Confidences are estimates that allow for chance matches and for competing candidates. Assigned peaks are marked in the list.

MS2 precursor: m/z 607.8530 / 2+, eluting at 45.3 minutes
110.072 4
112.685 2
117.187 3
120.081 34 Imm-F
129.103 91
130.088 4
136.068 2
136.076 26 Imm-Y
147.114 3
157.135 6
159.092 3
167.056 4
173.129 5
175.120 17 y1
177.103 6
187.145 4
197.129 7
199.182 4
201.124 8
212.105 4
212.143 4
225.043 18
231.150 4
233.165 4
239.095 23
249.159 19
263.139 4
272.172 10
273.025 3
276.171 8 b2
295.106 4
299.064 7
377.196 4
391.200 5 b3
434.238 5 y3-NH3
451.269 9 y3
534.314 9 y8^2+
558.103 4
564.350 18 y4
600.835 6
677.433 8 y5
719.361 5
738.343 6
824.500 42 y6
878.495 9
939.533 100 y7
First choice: FKDFLLYLR (prob. 99%)
PTMs: none | Monoisotopic mass: 1213.6859 Da | Intensity explained: 49% | Protein match: N-acetyllactosaminide beta-1,3-N-acetylglucosaminyltransferase 2 (B3GNT2, Q9NY97) | Organism: Homo sapiens | Observed mass: 1213.691 Da | Stretches of unproven order: Y7-L8

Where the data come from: The sample was sourced from Homo sapiens. Digestion: trypsin. Ion dissociation was performed by HCD.